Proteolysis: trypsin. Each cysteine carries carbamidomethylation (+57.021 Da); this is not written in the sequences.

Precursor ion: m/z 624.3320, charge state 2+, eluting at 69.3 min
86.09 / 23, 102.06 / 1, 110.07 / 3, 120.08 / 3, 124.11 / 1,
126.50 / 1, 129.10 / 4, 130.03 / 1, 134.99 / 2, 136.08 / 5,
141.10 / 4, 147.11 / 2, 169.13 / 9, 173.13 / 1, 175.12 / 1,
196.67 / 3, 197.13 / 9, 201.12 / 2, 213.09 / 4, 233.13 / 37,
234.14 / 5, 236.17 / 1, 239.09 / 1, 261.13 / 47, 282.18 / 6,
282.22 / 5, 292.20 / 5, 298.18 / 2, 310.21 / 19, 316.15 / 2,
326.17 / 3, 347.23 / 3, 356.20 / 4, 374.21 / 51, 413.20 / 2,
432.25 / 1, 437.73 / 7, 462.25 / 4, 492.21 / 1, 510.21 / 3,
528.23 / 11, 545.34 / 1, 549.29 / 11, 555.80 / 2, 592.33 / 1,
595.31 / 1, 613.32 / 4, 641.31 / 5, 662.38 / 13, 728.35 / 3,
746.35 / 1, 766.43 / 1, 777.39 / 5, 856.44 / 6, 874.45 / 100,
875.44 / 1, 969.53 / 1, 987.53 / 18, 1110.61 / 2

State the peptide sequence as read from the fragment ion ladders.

Precursor (2+) at m/z 624.3320: neutral mass 1246.649 Da.

Start at 19.018 (water plus a proton) and follow the y series from the C-terminus:
y1 147.11: +128.09 = K
y2 234.14: +87.03 = S
y3 347.23: +113.09 = L/I
y4 462.25: +115.02 = D
y5 549.29: +87.04 = S
y6 662.38: +113.09 = L/I
y7 777.39: +115.01 = D
y8 874.45: +97.06 = P
y9 987.53: +113.08 = L/I
Last y ion to whole peptide (MH+): 260.13 = a mass that would fit L/I + M(+15.99), or P + Y

The b ions, taken from the N-terminus, build up from a proton (1.007):
b2 261.13: +260.12 = a mass that would fit L/I + M(+15.99), or P + Y
b3 374.21: +113.08 = L/I

What the steps support is <260.12>LPDLSDLSK; they leave the rest open. Read L as L or I.

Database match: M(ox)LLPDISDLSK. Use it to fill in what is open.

M(ox)L accounts for the 260.12 gap (calc. 260.119).
The whole peptide comes to 1246.648 Da, against 1246.649 measured.

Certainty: confident
Explained peaks: 129.10 -> y1-H2O, 147.11 -> y1, 173.13 -> IS-CO internal, 197.13 -> b2-CH4SO, 201.12 -> IS internal, 213.09 -> PD internal, 233.13 -> a2, 234.14 -> y2, 261.13 -> b2, 310.21 -> b3-CH4SO, 316.15 -> DIS internal, 326.17 -> LPD internal, 347.23 -> y3, 356.20 -> b3-H2O, 374.21 -> b3, 413.20 -> PDIS internal, 437.73 -> y8++, 462.25 -> y4, 528.23 -> PDISD internal, 549.29 -> y5, 592.33 -> precursor-CH4SO++, 641.31 -> PDISDL internal, 662.38 -> y6, 777.39 -> y7, 856.44 -> y8-H2O, 874.45 -> y8, 969.53 -> y9-H2O, 987.53 -> y9